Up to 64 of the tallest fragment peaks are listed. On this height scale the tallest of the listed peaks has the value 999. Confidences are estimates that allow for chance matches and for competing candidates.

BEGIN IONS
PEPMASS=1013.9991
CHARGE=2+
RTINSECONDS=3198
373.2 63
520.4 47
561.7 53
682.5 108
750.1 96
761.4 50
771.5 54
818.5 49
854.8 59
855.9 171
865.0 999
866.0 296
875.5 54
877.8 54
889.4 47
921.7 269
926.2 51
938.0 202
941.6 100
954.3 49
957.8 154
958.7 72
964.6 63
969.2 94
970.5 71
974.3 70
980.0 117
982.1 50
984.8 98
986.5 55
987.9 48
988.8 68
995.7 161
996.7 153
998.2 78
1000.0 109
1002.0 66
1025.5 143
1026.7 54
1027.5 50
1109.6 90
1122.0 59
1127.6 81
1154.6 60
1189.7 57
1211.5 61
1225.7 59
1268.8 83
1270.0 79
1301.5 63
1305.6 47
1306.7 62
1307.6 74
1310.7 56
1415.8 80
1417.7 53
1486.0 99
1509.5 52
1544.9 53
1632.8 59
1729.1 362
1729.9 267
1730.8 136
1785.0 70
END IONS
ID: NALPSEFGGEGSQAYFKPK
Match probability: 99%
Modified residues: none
Chemical formula: C92H135N23O29
Monoisotopic mass: 2025.9796 Da
Precursor error: +2.0 ppm
Matched intensity: 38%
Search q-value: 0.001
Protein match: Protein-export membrane protein SecG (secG, A0A031WJN3)
Residues: 27-45
Observed mass: 2025.984 Da
Assigned peaks:
m/z 682.5: y5+
m/z 1025.5: y9+
m/z 1154.6: y10+
m/z 1211.5: y11+
m/z 1268.8: y12+
m/z 1415.8: y13+
m/z 1544.9: y14+
m/z 1729.1: y16+
m/z 865.0: y16++
m/z 921.7: y17++
m/z 1026.7: y9+ 13C
m/z 1270.0: y12+ 13C
m/z 1729.9: y16+ 13C

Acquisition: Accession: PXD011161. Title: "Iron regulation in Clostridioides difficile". Taxonomy: Clostridioides difficile 050-P50-2011. Sample conditions: material: cells (cytoplasmic proteome); genotype: wild type; treatment: low iron; dose: 0.2 µM iron; time: exponential growth phase; medium: Clostridium difficile minimal medium (CDMM). The protein sample was treated with trypsin for digestion. Note that the data were acquired on LTQ Orbitrap Elite with CID fragmentation. The fragment scans are low resolution (about ±0.5 m/z).